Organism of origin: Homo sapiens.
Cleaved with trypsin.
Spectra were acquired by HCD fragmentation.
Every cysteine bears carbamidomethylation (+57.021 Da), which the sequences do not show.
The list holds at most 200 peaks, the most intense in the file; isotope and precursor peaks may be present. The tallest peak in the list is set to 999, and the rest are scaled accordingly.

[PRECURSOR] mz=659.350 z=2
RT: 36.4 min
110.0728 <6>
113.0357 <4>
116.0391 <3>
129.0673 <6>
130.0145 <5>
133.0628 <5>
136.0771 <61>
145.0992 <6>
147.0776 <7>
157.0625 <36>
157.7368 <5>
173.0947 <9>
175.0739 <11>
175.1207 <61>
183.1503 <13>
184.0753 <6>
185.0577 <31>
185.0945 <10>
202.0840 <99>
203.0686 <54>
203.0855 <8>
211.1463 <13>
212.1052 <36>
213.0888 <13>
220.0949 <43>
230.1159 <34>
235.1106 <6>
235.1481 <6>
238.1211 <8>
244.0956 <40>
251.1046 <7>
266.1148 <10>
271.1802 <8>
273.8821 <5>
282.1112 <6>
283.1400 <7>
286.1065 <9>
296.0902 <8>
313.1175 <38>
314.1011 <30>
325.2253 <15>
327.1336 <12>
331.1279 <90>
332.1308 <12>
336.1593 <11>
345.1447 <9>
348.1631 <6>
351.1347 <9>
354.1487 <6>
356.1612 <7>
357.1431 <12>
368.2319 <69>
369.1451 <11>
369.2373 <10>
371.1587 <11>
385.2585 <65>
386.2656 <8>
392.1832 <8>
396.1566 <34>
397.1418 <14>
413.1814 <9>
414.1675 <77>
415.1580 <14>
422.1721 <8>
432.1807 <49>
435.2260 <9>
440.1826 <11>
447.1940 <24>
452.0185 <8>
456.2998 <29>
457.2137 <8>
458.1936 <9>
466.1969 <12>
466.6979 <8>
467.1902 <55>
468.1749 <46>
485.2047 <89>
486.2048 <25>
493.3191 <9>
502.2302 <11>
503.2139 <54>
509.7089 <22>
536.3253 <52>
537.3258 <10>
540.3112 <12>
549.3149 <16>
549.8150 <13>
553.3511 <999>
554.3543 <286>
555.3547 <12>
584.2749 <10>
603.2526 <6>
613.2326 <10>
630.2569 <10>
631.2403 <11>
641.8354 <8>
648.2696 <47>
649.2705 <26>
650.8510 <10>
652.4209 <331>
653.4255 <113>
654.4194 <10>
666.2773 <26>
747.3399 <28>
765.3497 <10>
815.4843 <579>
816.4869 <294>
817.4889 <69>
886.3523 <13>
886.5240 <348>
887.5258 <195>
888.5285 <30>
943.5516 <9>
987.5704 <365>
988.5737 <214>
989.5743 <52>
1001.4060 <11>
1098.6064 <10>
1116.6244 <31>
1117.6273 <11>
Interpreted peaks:
175.1207 y1 +R
385.2585 y3 +PL
456.2998 y4 +A
553.3511 y5 +P
652.4209 y6 +V
815.4843 y7 +Y
886.5240 y8 +A
987.5704 y9 +T
1116.6244 y10 +Q[+0.9840]
202.0840 b2 +SN
331.1279 b3 +Q[+0.9840]
432.1807 b4 +T
503.2139 b5 +A
666.2773 b6 +Y
765.3497 b7 +V
271.1802 y2-NH3
368.2319 y3-NH3
536.3253 y5-NH3
1098.6064 y10-H2O
184.0753 b2-H2O
185.0577 b2-NH3
313.1175 b3-H2O
314.1011 b3-NH3
414.1675 b4-H2O
485.2047 b5-H2O
648.2696 b6-H2O
747.3399 b7-H2O
145.0992 internal-TA-CO
173.0947 internal-TA
183.1503 internal-PL-CO
211.1463 internal-PL
235.1106 internal-AY
244.0956 internal-NQ[+0.9840]
327.1336 internal-NQ[+0.9840]T-H2O
336.1593 internal-TAY
345.1447 internal-NQ[+0.9840]T
435.2260 internal-TAYV
136.0771 immonium Y
203.0855 b2 isotope
332.1308 b3 isotope
369.2373 y3-NH3 isotope
386.2656 y3 isotope
486.2048 b5-H2O isotope
537.3258 y5-NH3 isotope
554.3543 y5 isotope
555.3547 y5 2nd isotope
649.2705 b6-H2O isotope
653.4255 y6 isotope
816.4869 y7 isotope
817.4889 y7 2nd isotope
887.5258 y8 isotope
888.5285 y8 2nd isotope
988.5737 y9 isotope
989.5743 y9 2nd isotope
1117.6273 y10 isotope
Peptide matches:
- SNQ[+0.9840]TAYVPAPLR - weak
- SN[+0.9840]QTAYVPAPLR - weak
Positional isomers that this scan does not fully resolve.
Source protein: LIM and calponin homology domains-containing protein 1 (LIMCH1, Q9UPQ0); Position in protein: 274-285; Species: Homo sapiens